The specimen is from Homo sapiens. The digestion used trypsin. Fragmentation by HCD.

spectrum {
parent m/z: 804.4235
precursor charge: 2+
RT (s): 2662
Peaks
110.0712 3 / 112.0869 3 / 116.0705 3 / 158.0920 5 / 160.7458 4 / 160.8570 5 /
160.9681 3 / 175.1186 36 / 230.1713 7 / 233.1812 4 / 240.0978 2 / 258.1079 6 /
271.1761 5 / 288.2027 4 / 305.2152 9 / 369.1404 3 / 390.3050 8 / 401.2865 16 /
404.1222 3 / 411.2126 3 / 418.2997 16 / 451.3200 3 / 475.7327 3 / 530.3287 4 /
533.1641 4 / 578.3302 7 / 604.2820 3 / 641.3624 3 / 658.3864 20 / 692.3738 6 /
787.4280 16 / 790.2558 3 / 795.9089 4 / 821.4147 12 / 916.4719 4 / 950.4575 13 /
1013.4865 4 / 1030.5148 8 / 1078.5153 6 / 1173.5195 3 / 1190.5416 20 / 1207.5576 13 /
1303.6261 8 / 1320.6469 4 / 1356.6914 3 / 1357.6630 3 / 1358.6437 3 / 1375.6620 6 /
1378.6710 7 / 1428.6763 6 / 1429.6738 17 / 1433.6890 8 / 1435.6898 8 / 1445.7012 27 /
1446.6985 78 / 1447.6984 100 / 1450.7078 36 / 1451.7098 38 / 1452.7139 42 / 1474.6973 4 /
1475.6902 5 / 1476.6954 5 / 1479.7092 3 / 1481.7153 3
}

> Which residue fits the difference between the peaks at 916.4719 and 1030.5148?
Difference 114.0429, in line with asparagine (N) (residue mass 114.0429).

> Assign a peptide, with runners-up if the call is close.
(+304.21)-LC(+57.02)NEEQELLR
Chance of being right: 0.99

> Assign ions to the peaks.
112.0869 immonium R-NH3 | 158.0920 y1-NH3 | 175.1186 y1 | 271.1761 y2-NH3 | 288.2027 y2 | 305.2152 intact tag | 390.3050 a1 | 401.2865 y3 | 404.1222 internal C(+57.02)NE | 418.2997 b1 | 530.3287 y4 | 533.1641 internal C(+57.02)NEE | 578.3302 b2 | 641.3624 y5-NH3 | 658.3864 y5 | 692.3738 b3 | 787.4280 y6 | 795.9089 parent-NH3²⁺ | 821.4147 b4 | 916.4719 y7 | 950.4575 b5 | 1013.4865 y8-NH3 | 1030.5148 y8 | 1078.5153 b6 | 1173.5195 y9-NH3 | 1190.5416 y9 | 1207.5576 b7 | 1303.6261 b8-NH3 | 1320.6469 b8

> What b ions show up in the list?
b1, b2, b3, b4, b5, b6, b7 and b8.

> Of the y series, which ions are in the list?
y1, y2, y3, y4, y5, y6, y7, y8 and y9.

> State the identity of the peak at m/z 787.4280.
At m/z 787.4280 the ion is y6, which denotes the last 6 residues (EQELLR), charge 1+.